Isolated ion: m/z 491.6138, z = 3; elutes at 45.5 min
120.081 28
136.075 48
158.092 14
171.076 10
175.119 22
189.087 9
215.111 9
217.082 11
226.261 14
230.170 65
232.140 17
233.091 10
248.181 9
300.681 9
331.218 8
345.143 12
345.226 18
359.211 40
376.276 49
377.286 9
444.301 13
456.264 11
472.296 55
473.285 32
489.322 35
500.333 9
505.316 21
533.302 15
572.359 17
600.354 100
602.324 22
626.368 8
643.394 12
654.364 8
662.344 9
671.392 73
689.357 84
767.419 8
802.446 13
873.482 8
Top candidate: [TMT6plex]-ELQALSEQLGR
Chance of being right: 0.99
Formula: C60[13C]4H110N17[15N]O21 | Calculated mass: 1471.8197 Da | Mass error: -0.1 ppm | Matched intensity: 69% | Bonds covered: 10 of 10 | Organism: Homo sapiens | Precursor neutral mass: 1471.820 Da
Peaks accounted for: y1 +R at 175.119, y2 +G at 232.140, y3 +L at 345.226, y4 +Q at 473.285, y5 +E at 602.324, y6 +S at 689.357, y7 +L at 802.446, y8 +A at 873.482, b1 +[TMT6plex]-E at 359.211, b2 +L at 472.296, b3 +Q at 600.354, b4 +A at 671.392, y1-17 at 158.092, y2-17 at 215.111, b4-17 at 654.364, a1 at 331.218, a2 at 444.301, a3 at 572.359, a4 at 643.394, int. SE-28 at 189.087, int. SE at 217.082, int. SEQ at 345.143, intact tag at 230.170

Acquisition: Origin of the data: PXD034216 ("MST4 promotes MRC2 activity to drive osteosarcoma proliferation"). Sampled organism(s): Homo sapiens. Protease used: trypsin. The measurements used Orbitrap Fusion as the mass spectrometer and HCD for fragmentation.